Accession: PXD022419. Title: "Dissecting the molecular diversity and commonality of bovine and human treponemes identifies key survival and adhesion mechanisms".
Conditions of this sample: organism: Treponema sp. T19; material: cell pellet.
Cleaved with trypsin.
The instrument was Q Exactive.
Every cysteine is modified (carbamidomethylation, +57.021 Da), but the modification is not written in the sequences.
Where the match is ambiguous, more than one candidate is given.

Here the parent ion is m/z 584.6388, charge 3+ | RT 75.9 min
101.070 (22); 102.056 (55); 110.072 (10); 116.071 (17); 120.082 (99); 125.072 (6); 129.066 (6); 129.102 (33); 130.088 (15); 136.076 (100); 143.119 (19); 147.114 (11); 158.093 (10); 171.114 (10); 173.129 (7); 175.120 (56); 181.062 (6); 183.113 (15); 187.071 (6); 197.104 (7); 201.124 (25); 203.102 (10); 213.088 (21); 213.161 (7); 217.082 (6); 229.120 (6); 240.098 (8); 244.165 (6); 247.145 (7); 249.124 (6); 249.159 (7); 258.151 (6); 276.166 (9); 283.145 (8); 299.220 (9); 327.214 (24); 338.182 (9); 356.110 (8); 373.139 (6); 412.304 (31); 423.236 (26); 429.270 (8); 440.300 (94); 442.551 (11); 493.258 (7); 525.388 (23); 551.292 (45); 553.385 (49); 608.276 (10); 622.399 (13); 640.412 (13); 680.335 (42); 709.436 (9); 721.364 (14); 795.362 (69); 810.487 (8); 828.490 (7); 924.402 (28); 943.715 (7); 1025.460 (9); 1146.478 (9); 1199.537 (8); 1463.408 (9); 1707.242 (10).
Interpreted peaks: 175.120 is y1+ +R, 276.166 is y2+ +T, 423.236 is y3+ +F, 551.292 is y4+ +Q, 680.335 is y5+ +E, 795.362 is y6+ +D, 924.402 is y7+ +E, 1025.460 is y8+ +T, 1199.537 is y10+ +SS, 327.214 is b3+ +RGI, 440.300 is b4+ +I, 553.385 is b5+ +I, 640.412 is b6+ +S, 828.490 is b8+ +ST, 158.093 is y1-NH3+, 258.151 is y2-H2O+, 197.104 is b2-NH3+, 622.399 is b6-H2O+, 709.436 is b7-H2O+, 810.487 is b8-H2O+, 299.220 is a3+, 412.304 is a4+, 525.388 is a5+, 143.119 is internal GI-CO, 171.114 is internal GI, 173.129 is internal IS-CO, 183.113 is internal IS-H2O, 201.124 is internal IS, 249.124 is internal FT, 101.070 is imm(Q), 102.056 is imm(E), 120.082 is imm(F)
Candidates, best first:
1. RGIIISSTEDEQFTR (weak, 50%)
2. RGIILSSTEDEQFTR (weak, 50%)
I/L variants: identical fragment masses.